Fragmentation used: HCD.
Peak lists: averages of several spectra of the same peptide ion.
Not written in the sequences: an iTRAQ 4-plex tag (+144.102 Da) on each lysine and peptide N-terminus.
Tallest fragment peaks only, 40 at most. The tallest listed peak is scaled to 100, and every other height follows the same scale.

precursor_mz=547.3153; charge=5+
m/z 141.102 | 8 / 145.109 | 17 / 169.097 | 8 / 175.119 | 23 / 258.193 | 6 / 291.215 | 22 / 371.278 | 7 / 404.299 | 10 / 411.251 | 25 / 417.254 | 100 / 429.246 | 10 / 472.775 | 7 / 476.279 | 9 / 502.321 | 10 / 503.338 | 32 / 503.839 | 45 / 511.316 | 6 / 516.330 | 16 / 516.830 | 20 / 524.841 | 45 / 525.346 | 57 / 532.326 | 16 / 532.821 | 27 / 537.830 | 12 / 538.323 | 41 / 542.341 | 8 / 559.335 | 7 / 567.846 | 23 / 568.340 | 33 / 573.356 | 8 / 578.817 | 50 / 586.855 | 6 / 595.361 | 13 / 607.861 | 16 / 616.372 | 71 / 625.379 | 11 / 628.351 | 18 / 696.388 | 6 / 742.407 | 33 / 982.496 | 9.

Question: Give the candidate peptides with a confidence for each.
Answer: IIMATNRPDVLDPALVRPGRLDR (confidence 99%)

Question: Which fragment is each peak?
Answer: 417.254 y11 3+, 578.817 b9 2+, 568.340 y10-NH3 2+, 742.407 b12 2+, 532.821 y9-NH3 2+, 567.846 y10-H2O 2+, 175.119 y1, 628.351 b10 2+, 145.109 cleaved tag, 532.326 y9-H2O 2+, 625.379 y11 2+, 502.321 b3, 476.279 y8-NH3 2+, 141.102 internal PA-CO, 573.356 b4, 169.097 internal PA, 472.775 b7 2+, 371.278 b2, 559.335 y4, 258.193 b1

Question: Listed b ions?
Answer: b1, b2, b3, b4, b7, b9, b10 and b12.

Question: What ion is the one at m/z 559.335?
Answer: m/z 559.335 corresponds to y4, i.e. the last 4 residues (RLDR), charge 1+.

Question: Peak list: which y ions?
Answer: y1, y4 and y11.